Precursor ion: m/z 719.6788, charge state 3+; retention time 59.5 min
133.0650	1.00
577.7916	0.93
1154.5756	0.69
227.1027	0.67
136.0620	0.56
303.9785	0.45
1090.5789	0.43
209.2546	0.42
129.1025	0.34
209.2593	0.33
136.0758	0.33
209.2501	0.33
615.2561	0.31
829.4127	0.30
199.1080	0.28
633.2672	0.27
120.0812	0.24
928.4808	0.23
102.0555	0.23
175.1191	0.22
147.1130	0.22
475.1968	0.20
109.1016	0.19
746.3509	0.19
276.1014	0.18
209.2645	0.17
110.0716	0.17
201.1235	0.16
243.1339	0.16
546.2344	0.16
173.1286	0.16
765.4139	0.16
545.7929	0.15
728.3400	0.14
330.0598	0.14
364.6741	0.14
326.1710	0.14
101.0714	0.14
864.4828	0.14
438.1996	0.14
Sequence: M(+15.99)QAQASIEGAPEVTM(+15.99)SSLFK (confidence 90%)
PTMs: oxidation on M1 and oxidation on M15; Elemental formula: C91H149N23O33S2; Precursor mass error: +0.7 ppm; Explained intensity: 49%; Bond coverage: 9 of 19; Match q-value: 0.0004; Protein: Mitochondrial adenyl nucleotide antiporter SLC25A25 (Slc25a25, A2ASZ8); Organism: Mus musculus; Stretches of unproven order: M1-Q2, A3-Q4, E8-A10, P11-E12, T14-F19
Explained peaks: y10++ 577.79 | y10 1154.58 | y10-CH4SO 1090.58 | y1-H2O 129.10 | b6-H2O 615.26 | y7 829.41 | b6 633.27 | Imm-F 120.08 | y8 928.48 | Imm-E 102.06 | y1 147.11 | b4 475.20 | b7 746.35 | b2 276.10 | b5 546.23 | y7-CH4SO 765.41 | y10-CH4SO++ 545.79 | b7-H2O 728.34 | int PEV 326.17 | Imm-Q 101.07 | y8-CH4SO 864.48

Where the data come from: The sample derives from Mus musculus. Recorded for this sample: material: brain hemisphere dissociated cells; genotype: wild type (R6/2 littermate); treatment: not cross-linked; extract: oligo(dT) pull-down of RNA-bound peptides; method: Q Exactive HF, C18 nanoLC, DDA. Enzyme: trypsin. The fragments were produced by HCD.